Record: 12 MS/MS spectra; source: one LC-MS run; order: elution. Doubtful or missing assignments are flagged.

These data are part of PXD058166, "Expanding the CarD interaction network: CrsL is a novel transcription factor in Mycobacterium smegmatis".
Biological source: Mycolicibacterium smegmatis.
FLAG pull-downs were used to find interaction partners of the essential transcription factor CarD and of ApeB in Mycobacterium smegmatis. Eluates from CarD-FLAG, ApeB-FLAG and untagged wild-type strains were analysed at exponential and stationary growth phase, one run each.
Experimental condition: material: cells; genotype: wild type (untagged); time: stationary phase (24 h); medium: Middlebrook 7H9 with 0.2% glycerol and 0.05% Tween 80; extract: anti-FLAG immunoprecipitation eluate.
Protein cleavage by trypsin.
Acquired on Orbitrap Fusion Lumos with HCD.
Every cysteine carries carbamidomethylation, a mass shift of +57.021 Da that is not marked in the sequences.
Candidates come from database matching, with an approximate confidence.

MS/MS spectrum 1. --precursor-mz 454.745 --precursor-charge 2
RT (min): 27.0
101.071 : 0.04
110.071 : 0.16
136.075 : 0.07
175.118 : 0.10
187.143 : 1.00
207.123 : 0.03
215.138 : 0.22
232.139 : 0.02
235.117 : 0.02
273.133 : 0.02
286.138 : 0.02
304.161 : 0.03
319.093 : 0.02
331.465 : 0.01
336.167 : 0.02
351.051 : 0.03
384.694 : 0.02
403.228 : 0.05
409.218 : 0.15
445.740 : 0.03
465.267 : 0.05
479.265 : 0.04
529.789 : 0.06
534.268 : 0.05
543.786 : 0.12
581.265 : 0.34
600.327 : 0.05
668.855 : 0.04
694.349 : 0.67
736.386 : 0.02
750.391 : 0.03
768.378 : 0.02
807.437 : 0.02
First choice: TIIGDYAR
Certainty: 0.85
Alternatives: something unlisted (prob. 0.15)
Molecular formula: C40H65N11O13; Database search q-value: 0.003; Precursor neutral mass: 907.475 Da
Peak assignments: 136.075 = imm. Y, 175.118 = y1, 187.143 = a2, 215.138 = b2, 286.138 = IGD internal, 409.218 = y3, 445.740 = precursor-H2O++, 581.265 = y5, 694.349 = y6, 807.437 = y7

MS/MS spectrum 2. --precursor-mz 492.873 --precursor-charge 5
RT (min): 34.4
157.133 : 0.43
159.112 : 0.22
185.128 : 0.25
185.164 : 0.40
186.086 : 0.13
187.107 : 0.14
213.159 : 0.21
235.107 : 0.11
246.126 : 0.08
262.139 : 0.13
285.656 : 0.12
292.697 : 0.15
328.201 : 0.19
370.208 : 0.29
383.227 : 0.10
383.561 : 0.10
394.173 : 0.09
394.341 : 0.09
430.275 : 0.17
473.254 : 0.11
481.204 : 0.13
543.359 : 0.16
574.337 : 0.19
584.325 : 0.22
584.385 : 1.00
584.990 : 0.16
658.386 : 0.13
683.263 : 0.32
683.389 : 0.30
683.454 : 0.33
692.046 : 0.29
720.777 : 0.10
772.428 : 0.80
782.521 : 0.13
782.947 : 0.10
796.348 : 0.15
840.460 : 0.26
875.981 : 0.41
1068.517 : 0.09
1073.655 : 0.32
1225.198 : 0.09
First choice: ALANPGSVADDFTKPGHVVPLRAK
Certainty: 0.90
Molecular formula: C110H178N32O32; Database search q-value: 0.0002; Precursor neutral mass: 2459.329 Da
Peak assignments: 157.133 = a2, 159.112 = SV-CO internal, 185.128 = b2, 186.086 = AN internal, 187.107 = SV internal, 292.697 = y5++, 370.208 = b4, 584.325 = y16+++, 584.385 = y5, 683.454 = y6, 782.521 = y7, 782.947 = y14++, 840.460 = y15++, 875.981 = y16++, 1073.655 = y10
Probably mixed in: CLKAPILSDSSCK, charge 3, m/z 493.58; its peaks: 394.173 = y3, 473.254 = b4, 481.204 = y4, 683.263 = y6, 683.389 = b6, 796.348 = y7

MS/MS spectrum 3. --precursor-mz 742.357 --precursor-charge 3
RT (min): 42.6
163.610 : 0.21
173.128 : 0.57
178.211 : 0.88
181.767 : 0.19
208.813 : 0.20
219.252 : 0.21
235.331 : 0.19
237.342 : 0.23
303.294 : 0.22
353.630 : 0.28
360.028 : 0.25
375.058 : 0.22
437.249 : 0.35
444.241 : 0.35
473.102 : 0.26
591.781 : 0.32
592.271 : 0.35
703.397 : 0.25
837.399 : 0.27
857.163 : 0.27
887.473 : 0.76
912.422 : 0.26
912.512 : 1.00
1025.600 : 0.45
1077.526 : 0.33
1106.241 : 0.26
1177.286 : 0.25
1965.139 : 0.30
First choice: no peptide assigned
Precursor neutral mass: 2224.049 Da

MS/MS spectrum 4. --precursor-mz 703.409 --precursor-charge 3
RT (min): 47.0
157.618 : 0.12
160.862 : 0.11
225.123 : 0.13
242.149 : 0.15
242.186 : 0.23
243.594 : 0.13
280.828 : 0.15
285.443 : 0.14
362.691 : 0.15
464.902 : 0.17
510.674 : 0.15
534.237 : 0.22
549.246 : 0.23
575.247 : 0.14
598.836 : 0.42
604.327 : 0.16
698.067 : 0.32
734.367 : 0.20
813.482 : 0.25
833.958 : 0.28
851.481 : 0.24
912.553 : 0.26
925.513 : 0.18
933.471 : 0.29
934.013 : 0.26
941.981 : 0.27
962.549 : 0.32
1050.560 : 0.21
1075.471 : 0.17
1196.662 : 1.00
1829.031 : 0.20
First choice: KLTVAATQVPHAEILEFIK
Certainty: 0.90
Molecular formula: C98H162N24O27; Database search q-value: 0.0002; Precursor neutral mass: 2107.205 Da
Peak assignments: 242.149 = VAA internal, 242.186 = b2, 598.836 = y10++, 813.482 = b8, 833.958 = y15++, 851.481 = b16++, 912.553 = b9, 925.513 = y17-NH3++, 934.013 = y17++, 962.549 = y8, 1196.662 = y10

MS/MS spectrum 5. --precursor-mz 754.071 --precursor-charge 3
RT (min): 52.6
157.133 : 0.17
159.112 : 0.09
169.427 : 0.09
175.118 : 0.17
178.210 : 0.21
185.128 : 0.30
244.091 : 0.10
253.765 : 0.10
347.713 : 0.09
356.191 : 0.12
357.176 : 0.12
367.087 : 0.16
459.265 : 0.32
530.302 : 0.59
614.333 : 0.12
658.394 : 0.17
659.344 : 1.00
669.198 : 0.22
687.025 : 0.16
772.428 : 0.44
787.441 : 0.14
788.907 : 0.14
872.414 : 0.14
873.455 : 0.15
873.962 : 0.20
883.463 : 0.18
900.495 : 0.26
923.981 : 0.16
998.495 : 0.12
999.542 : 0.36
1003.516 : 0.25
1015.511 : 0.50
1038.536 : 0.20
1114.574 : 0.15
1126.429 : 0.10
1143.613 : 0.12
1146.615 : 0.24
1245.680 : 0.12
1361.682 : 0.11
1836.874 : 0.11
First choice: KIAAGTTGLGEFVDQIEAGQVR
Certainty: 0.90
Molecular formula: C98H162N28O33; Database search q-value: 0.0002; Precursor neutral mass: 2259.191 Da
Peak assignments: 157.133 = IA-CO internal, 175.118 = y1, 185.128 = IA internal, 244.091 = DQ internal, 356.191 = AGQV internal, 357.176 = DQI internal, 459.265 = y4, 530.302 = y5, 614.333 = b13-H2O++, 659.344 = y6, 772.428 = y7, 883.463 = y8-NH3, 999.542 = b11, 1015.511 = y9, 1114.574 = y10, 1146.615 = b12, 1245.680 = b13

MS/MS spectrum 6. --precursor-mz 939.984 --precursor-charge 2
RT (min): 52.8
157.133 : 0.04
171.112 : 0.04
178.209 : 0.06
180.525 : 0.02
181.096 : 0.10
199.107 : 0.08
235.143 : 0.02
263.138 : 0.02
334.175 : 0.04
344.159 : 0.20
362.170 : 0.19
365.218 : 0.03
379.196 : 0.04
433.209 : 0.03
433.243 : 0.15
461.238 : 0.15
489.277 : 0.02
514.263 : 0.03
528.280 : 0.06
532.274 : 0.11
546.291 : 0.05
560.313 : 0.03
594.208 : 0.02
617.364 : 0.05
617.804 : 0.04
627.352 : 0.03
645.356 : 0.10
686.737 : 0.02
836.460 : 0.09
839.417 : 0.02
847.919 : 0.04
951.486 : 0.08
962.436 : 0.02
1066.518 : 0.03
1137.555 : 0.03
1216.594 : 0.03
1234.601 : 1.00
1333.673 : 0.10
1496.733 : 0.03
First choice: ALPTYVPADDYLAGVSAR
Certainty: 0.99
Molecular formula: C85H131N21O27; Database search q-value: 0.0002; Precursor neutral mass: 1877.953 Da
Peak assignments: 157.133 = a2, 171.112 = PT-CO internal, 181.096 = PT-H2O internal, 199.107 = PT internal, 235.143 = YV-CO internal, 263.138 = YV internal, 344.159 = PTY-H2O internal, 362.170 = PTY internal, 365.218 = b4-H2O, 461.238 = PTYV internal, 489.277 = y5, 528.280 = b5-H2O, 546.291 = b5, 560.313 = y6, 617.364 = a6, 617.804 = y12++, 627.352 = b6-H2O, 645.356 = b6, 836.460 = y8, 847.919 = y16++, 951.486 = y9, 1066.518 = y10, 1137.555 = y11, 1216.594 = y12-H2O, 1234.601 = y12, 1333.673 = y13, 1496.733 = y14

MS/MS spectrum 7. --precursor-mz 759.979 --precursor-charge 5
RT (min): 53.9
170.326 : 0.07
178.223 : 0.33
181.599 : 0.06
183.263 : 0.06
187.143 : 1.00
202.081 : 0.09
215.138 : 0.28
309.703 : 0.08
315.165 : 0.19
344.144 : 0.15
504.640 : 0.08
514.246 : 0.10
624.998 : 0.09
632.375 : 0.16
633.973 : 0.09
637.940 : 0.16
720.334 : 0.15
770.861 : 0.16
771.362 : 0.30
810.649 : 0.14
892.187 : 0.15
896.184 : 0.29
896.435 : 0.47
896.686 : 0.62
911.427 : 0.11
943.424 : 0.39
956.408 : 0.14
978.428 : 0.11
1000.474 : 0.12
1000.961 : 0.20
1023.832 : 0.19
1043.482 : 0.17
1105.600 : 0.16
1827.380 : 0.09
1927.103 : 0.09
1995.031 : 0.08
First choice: TIDDLVAAWKADPSKVSIGGGSSPGGPDHLFPM[Oxidation]ETAR
Certainty: 0.60
Alternatives: something unlisted (prob. 0.40)
Precursor neutral mass: 3794.859 Da
Peak assignments: 187.143 = a2, 202.081 = GGS internal, 215.138 = b2, 315.165 = KAD internal, 344.144 = IDD internal, 514.246 = y14+++, 720.334 = y6, 770.861 = y14++, 771.362 = y14++ isotope, 911.427 = y19-CH4SO++, 943.424 = y19++, 1043.482 = y21++

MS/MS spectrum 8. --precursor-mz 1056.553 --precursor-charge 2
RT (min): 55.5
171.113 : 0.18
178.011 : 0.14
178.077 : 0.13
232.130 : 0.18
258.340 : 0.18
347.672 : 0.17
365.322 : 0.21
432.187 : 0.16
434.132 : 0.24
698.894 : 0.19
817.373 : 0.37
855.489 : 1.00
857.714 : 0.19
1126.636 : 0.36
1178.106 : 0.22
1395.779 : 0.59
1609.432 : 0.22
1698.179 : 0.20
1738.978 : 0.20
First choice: GLLCTGDPTAGTIPVENVIGK
Certainty: 0.60
Alternatives: something unlisted (prob. 0.40)
Precursor neutral mass: 2111.091 Da
Peak assignments: 171.113 = b2, 434.132 = CTGD internal, 855.489 = y8, 1126.636 = y11, 1395.779 = y14

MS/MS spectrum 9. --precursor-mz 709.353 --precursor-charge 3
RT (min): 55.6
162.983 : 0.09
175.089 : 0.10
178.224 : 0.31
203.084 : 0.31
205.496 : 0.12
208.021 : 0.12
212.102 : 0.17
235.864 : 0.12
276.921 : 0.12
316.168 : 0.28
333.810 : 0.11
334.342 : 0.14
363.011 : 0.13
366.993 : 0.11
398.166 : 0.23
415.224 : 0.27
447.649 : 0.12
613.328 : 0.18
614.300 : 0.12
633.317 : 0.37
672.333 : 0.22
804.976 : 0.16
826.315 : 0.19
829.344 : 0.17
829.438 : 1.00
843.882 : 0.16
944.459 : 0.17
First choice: AMILDGAIDPNADPVEESIR
Certainty: 0.90
Molecular formula: C90H148N24O33S; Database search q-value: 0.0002; Precursor neutral mass: 2125.037 Da
Peak assignments: 175.089 = a2, 203.084 = b2, 212.102 = PN internal, 316.168 = b3, 398.166 = DPNA internal, 415.224 = y7++, 633.317 = y5, 672.333 = b7, 829.438 = y7, 944.459 = y8

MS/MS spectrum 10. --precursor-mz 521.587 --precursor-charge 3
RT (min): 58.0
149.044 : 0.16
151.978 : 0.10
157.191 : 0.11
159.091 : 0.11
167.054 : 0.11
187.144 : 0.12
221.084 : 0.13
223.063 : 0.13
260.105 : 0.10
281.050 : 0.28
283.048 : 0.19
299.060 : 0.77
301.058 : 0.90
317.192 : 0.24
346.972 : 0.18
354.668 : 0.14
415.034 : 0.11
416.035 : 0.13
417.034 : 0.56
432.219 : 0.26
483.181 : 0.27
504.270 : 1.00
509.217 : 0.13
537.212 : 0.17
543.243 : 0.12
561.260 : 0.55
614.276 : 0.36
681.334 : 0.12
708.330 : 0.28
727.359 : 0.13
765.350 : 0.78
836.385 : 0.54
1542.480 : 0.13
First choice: AGAADDLIAGFEDAAR
Certainty: 0.90
Molecular formula: C66H103N19O25; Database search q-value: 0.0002; Precursor neutral mass: 1561.739 Da
Peak assignments: 317.192 = y3, 354.668 = y6++, 432.219 = y4, 483.181 = b6-H2O, 561.260 = y5, 614.276 = b7, 708.330 = y6, 727.359 = b8, 765.350 = y7, 836.385 = y8

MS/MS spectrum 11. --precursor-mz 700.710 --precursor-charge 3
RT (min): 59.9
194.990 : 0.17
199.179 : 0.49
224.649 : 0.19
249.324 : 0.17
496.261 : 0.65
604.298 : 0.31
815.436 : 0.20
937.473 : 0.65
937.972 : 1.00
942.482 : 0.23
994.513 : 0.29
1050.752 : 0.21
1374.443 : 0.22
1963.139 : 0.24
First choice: LLDELGLFEKFDALPHSR
Certainty: 0.60
Alternatives: something unlisted (prob. 0.40)
Precursor neutral mass: 2099.108 Da
Peak assignments: 199.179 = a2, 496.261 = y4, 815.436 = y14++, 937.473 = y16++, 937.972 = y16++ isotope, 942.482 = y8

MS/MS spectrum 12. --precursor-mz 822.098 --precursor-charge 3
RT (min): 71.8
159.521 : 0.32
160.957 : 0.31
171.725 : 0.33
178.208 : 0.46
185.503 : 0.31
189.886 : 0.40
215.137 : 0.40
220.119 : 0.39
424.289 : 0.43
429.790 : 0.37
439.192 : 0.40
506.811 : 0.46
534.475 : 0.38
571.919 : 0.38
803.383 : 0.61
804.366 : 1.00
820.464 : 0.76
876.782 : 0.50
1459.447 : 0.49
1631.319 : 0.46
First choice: no confident match
Precursor neutral mass: 2463.272 Da